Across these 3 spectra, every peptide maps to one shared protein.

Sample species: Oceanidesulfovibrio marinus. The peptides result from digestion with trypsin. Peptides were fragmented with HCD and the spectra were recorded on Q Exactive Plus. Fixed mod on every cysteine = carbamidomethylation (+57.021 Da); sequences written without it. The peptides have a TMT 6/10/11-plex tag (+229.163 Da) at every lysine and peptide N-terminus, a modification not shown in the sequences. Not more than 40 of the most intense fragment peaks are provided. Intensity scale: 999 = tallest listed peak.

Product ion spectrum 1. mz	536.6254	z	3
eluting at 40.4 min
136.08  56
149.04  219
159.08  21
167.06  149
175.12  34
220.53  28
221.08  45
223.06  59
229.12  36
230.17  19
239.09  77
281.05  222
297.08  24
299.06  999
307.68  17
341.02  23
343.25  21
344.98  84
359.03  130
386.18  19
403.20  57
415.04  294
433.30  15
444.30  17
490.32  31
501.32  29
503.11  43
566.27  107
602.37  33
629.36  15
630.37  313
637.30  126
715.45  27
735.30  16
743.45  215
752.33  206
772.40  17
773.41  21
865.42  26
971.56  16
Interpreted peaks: y1 +R at 175.12, y3 +NN at 403.20, y4 +Y at 566.27, y5 +A at 637.30, y6 +D at 752.33, y7 +L at 865.42, b1 +L at 343.25, b2 +T at 444.30, b3 +G at 501.32, b4 +E at 630.37, b5 +L at 743.45, b7 +LD at 971.56, y3-NH3 at 386.18, y6-NH3 at 735.30, a4 at 602.37, a5 at 715.45, Imm-Y at 136.08, whole tag at 230.17
First choice: LTGELLDAYNNR, very strong

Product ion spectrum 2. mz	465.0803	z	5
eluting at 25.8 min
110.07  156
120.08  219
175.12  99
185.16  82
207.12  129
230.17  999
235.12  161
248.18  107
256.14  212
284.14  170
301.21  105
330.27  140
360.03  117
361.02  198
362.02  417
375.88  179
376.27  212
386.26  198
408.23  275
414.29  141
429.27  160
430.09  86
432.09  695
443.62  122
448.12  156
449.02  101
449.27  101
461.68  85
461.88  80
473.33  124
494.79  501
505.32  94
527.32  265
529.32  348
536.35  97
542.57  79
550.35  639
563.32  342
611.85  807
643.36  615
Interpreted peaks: y1 +R at 175.12, y5²⁺ at 429.27, y6²⁺ +M at 494.79, y7²⁺ +H at 563.32, y7³⁺ at 375.88, y8²⁺ +P at 611.85, y8³⁺ at 408.23, y9³⁺ +K at 527.32, b1 +A at 301.21, b2 +L at 414.29, b3 +D at 529.32, b4 +N at 643.36, b6²⁺ +VK at 550.35, precursor-NH3⁵⁺ at 461.68, PH-CO internal at 207.12, PH internal at 235.12, Imm-H at 110.07, whole tag at 230.17, precursor-NH3⁵⁺+i at 461.88
First choice: ALDNVKPHMEVKPR, very strong

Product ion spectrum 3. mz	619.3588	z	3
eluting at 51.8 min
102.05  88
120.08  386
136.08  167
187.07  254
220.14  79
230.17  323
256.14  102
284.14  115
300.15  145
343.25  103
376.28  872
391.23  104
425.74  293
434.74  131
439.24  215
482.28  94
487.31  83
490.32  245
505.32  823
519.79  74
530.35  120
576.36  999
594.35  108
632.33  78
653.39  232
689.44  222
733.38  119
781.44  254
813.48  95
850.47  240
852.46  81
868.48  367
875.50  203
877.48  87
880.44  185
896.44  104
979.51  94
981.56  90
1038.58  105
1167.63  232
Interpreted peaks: y1 +K at 376.28, y2 +E at 505.32, y3 +A at 576.36, y4 +L at 689.44, y6 +GE at 875.50, b1 +I at 343.25, b2 +F at 490.32, b3 +Y at 653.39, b4 +Q at 781.44, b5 +S at 868.48, b6 +L at 981.56, b7 +G at 1038.58, b8 +E at 1167.63, y2-H2O at 487.31, b5-H2O at 850.47, GE internal at 187.07, LGE internal at 300.15, Imm-E at 102.05, Imm-F at 120.08, Imm-Y at 136.08, whole tag at 230.17
First choice: IFYQSLGELAEK, very strong
Apparently also in the isolation window: VGMDTFVPWAM[Oxidation]K, charge 3, m/z 619.33; its peaks: y3 at 594.35, b4 at 632.33, b5 at 733.38, y5 at 877.48, b6 at 880.44, b7 at 979.51

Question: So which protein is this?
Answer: Small ribosomal subunit protein uS7 (rpsG, A0A6P1ZH07).

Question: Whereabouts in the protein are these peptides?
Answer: IFYQSLGELAEK (42-53), ALDNVKPHMEVKPR (65-78), LTGELLDAYNNR (120-131).

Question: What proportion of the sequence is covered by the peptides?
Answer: That is 38 of 156 residues, so 24%.